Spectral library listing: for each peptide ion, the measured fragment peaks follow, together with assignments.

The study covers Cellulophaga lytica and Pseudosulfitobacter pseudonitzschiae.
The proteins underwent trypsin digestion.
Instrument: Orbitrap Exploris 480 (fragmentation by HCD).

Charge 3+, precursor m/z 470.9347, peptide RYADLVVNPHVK
[110.072,35] = imm(H)|[120.081,57]|[129.102,119] = y1-H2O|[130.086,25] = y1-NH3
[136.076,34] = imm(Y)|[147.113,52] = y1|[171.150,28]|[201.123,46] = int DL-CO
[209.140,33] = int HV-CO|[214.119,56] = int VN|[217.082,23]|[229.118,65] = int DL
[234.123,47]|[235.119,130] = int PH|[237.135,98] = int HV|[240.651,24] = y4^2
[244.166,25]|[246.183,40] = y2|[297.673,25] = y5^2|[301.130,103]
[331.153,38]|[334.188,60] = int PHV|[347.208,27] = y6^2|[349.161,30] = int NPH
[383.241,188] = y3|[384.184,21]|[391.210,30] = b3|[407.188,29]
[413.203,91]|[420.234,43]|[440.219,23]|[440.706,21]
[448.230,91] = int VNPH|[449.223,75]|[449.719,21]|[452.217,27]
[454.198,29]|[462.226,30]|[462.286,24] = y4-H2O|[462.729,30]
[480.293,440] = y4|[506.236,746] = b4|[519.304,33]|[547.300,69]
[568.319,42]|[576.325,41]|[577.312,71] = y5-NH3|[581.264,59]
[591.324,38] = a5|[594.335,194] = y5|[605.307,57]|[619.320,1000] = b5
[676.377,28] = y6-NH3|[680.327,73]|[690.393,112] = a6|[693.405,482] = y6
[713.325,163]|[718.388,553] = b6|[724.415,42]|[789.461,21] = a7
[792.474,63] = y7|[817.460,62] = b7|[826.415,31]|[931.488,35]
Conf.: high

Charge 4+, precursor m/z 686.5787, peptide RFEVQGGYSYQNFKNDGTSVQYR
[101.071,184] = imm(Q)|[104.053,92]|[129.102,173]|[136.076,1000] = imm(Y)
[175.119,60] = y1|[212.103,58]|[223.108,88]|[233.095,105]
[261.091,81]|[292.129,252] = int YQ|[311.172,72]|[330.676,64] = b5^2
[338.183,80] = y2|[359.188,100] = b6^2|[360.236,83]|[433.220,229] = b3
[466.242,209] = y3|[522.303,82]|[532.289,374] = b4|[549.315,125]
[565.311,125] = y4|[600.825,58]|[610.322,63]|[622.834,340]
[652.343,253] = y5|[660.345,207] = b5|[677.876,146]|[706.334,59]
[714.846,121] = y12^2|[717.369,95] = b6|[753.394,70] = y6|[757.363,68] = b7-NH3
[761.363,72]|[769.874,105] = y13-H2O^2|[770.367,203] = y13-NH3^2|[774.390,435] = b7
[777.908,68]|[778.878,101] = y13^2|[810.411,142] = y7|[847.972,267]
[860.404,162] = y14^2|[870.457,60]|[883.989,61]|[894.923,87] = y15-H2O^2
[895.417,126] = y15-NH3^2|[898.463,99]|[898.960,310]|[903.928,288] = y15^2
[909.458,73] = a8|[925.438,82] = y8|[937.455,175] = b8|[963.479,152]
[985.450,68] = y16^2|[1006.474,83] = b9-H2O|[1013.528,113]|[1014.487,62]
[1024.485,129] = b9|[1033.480,63] = y18-H2O^2|[1039.481,193] = y9|[1042.483,167] = y18^2
[1085.622,160]|[1087.566,60]|[1167.579,75] = y10|[1285.697,60]
Conf.: high

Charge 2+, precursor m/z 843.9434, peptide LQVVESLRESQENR
[110.071,28]|[112.087,31] = imm(R-NH3)|[129.102,55]|[131.118,58]
[175.119,284] = y1|[210.970,29]|[210.996,40]|[211.119,29]
[225.123,31] = b2-NH3|[242.150,381] = b2|[272.134,59] = y2-NH3|[284.172,44]
[289.162,499] = y2|[341.219,220] = b3|[418.203,32] = y3|[440.286,61] = b4
[537.318,34]|[559.781,341] = y9^2|[569.330,27] = b5|[633.295,203] = y5
[654.304,37]|[697.363,43]|[722.381,42]|[723.369,49] = y12^2
[744.330,31] = y6-H2O|[761.241,27]|[762.338,97] = y6|[787.400,50] = y13^2
[799.472,205]|[815.423,46]|[821.451,34]|[821.940,64]
[822.437,81]|[822.930,151]|[825.438,54]|[825.927,29]
[826.429,145]|[826.917,80]|[828.939,66]|[834.940,486] = parent-H2O^2
[835.430,1000] = parent-NH3^2|[901.409,86] = y7-NH3|[925.551,67] = b8|[927.558,47]
[1014.489,45] = y8-NH3|[1026.579,33]|[1054.582,121] = b9|[1056.606,40]
[1101.531,161] = y9-NH3|[1102.519,29]|[1141.618,38] = b10|[1185.671,31]
[1212.538,28]|[1230.572,195] = y10-NH3|[1269.685,70] = b11|[1312.608,25]
[1329.651,203] = y11-NH3|[1330.637,74]|[1370.735,65] = a12|[1398.722,429] = b12
[1428.717,167] = y12-NH3|[1512.762,160] = b13|[1513.792,81]|[1530.779,69]
Conf.: high

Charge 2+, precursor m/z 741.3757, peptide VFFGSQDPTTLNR
[110.071,66]|[120.081,493] = imm(F)|[129.102,245]|[130.086,64]
[144.077,55]|[147.113,127]|[172.072,129]|[175.120,79] = y1
[185.165,148]|[213.160,128]|[219.149,419] = a2|[233.165,70]
[241.093,158]|[243.135,55]|[244.092,53] = int QD|[247.144,351] = b2
[259.104,111]|[262.138,53]|[267.150,65]|[289.163,75] = y2
[342.203,99]|[354.177,79]|[376.182,84]|[503.294,58] = y4
[535.210,88]|[586.309,147]|[597.312,68]|[603.311,71]
[604.337,55] = y5|[618.305,76] = y11^2|[618.817,59]|[624.332,65]
[632.836,90]|[701.395,1000] = y6|[703.392,58]|[724.364,61]
[732.353,106]|[735.724,71]|[736.047,83]|[736.393,59]
[795.921,63]|[816.423,292] = y7|[828.449,102]|[845.442,110]
[869.458,171]|[885.003,92]|[924.526,53]|[926.001,193]
[927.461,57] = y8-NH3|[940.430,56]|[941.518,69]|[942.042,56]
[942.415,58]|[944.483,125] = y8|[958.522,81]|[973.528,131]
[982.527,115]|[1006.060,94]|[1026.567,78]|[1031.511,184] = y9
[1086.584,86]|[1088.534,455] = y10|[1183.672,88]|[1235.603,313] = y11
Conf.: high